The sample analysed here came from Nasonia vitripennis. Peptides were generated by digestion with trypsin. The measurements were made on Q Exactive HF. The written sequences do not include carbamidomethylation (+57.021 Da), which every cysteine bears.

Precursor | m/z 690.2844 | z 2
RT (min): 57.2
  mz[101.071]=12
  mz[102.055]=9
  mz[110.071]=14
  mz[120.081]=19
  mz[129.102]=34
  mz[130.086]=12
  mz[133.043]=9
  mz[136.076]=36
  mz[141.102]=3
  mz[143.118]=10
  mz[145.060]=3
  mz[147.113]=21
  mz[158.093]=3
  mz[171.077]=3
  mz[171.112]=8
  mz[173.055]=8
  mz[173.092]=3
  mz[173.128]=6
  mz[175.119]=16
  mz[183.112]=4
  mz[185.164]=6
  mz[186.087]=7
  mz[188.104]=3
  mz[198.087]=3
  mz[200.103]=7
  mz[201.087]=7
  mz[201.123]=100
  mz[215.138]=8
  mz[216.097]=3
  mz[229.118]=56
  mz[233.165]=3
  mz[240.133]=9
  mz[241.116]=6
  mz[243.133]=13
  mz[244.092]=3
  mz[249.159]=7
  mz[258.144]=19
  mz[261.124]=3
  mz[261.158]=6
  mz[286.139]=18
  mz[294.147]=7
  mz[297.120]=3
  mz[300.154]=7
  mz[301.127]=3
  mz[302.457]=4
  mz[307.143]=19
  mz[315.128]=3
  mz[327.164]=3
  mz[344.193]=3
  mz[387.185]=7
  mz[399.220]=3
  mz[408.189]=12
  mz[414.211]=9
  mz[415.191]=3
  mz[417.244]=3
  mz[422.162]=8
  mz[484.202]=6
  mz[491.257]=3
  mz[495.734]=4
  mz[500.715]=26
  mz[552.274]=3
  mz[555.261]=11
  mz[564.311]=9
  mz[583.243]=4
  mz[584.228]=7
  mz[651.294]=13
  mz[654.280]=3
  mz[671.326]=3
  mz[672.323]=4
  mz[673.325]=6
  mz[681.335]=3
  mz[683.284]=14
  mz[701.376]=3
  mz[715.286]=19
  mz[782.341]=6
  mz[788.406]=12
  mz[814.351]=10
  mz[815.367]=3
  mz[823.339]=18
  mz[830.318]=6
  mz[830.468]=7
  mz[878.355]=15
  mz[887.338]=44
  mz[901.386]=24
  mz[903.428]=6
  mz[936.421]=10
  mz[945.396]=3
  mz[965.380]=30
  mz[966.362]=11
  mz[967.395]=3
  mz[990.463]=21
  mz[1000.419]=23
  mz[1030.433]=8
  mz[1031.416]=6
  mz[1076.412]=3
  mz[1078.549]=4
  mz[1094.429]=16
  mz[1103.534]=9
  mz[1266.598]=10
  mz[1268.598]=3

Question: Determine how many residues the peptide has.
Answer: Peptide length = 11 residues.

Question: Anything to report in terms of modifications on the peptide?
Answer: Yes. Mods: deamidation on N1 and oxidation on M10.

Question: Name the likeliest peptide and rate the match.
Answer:
1. N[+0.9840]GLESYCFNM[+15.9949]K: 99%

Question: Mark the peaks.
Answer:
ion	m/z
immonium E	102.06
immonium F	120.08
y1-18	129.10
y1-17	130.09
immonium C(cam)	133.04
immonium Y	136.08
a2	145.06
y1	147.11
b2	173.06
a3	258.14
b3	286.14
y2	294.15
internal GLE	300.15
y3-64	344.19
internal GLES	387.19
y3	408.19
b5-18	484.20
y4-64	491.26
y4	555.26
y5-64	651.29
y5	715.29
y6-64	814.35
y6	878.36
y7-64	901.39
y7	965.38
y8-64	1030.43
y8-18	1076.41
y8	1094.43

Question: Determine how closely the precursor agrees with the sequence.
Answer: The theoretical m/z is 690.2839, which gives an error of +0.7 ppm.